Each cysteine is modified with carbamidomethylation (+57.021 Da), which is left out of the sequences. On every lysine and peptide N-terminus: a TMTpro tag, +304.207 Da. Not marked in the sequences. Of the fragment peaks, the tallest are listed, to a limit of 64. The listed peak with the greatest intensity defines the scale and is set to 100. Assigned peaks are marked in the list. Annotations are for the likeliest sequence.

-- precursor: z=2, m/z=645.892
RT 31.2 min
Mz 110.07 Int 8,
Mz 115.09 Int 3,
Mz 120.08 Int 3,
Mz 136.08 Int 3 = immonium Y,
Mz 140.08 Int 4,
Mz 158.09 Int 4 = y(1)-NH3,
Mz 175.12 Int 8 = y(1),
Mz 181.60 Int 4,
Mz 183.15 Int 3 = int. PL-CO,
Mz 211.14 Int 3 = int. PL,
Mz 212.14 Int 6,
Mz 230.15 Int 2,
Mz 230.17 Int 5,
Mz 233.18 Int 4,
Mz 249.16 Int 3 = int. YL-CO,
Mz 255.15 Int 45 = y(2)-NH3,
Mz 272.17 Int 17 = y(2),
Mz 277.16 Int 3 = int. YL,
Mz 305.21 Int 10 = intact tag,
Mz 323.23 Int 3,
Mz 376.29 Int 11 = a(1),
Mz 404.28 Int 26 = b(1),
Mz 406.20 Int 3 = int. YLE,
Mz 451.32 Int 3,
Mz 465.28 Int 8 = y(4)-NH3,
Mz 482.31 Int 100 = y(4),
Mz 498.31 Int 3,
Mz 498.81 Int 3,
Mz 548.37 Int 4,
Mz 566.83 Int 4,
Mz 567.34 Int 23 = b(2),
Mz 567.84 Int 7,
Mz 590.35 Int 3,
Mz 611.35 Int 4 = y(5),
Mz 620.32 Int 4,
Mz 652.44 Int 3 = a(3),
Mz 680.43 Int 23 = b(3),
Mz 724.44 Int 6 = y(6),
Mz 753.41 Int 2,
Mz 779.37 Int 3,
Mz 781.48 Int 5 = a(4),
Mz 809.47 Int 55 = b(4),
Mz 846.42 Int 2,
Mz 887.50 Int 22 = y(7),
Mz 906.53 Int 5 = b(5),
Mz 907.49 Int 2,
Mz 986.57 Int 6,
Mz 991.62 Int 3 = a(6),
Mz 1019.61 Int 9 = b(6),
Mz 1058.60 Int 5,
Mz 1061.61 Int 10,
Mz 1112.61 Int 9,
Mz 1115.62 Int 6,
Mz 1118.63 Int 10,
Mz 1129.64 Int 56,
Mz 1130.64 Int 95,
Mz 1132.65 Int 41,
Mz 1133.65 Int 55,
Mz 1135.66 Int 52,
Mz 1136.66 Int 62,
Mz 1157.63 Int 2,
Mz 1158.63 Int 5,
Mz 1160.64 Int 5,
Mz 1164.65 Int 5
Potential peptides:
1. VYLEPLPR (confident)
Modified residues: only the fixed ones; Calculated monoisotopic mass: 1289.7668 Da; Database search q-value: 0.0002; From protein: Alpha-2-macroglobulin (A2M, Q7SIH1); Location: 459-466; Protein's organism: Bos taurus; Precursor neutral mass: 1289.769 Da; Order not fixed by the main ion series: none

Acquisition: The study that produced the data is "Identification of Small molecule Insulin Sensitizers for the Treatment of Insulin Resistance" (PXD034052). This one is from Mus musculus. Conditions of this sample: multiplex: pooled TMTpro-16plex channels of mixed experimental conditions. Proteolysis was carried out with trypsin. The spectra come from Orbitrap Eclipse, and fragmentation was by HCD.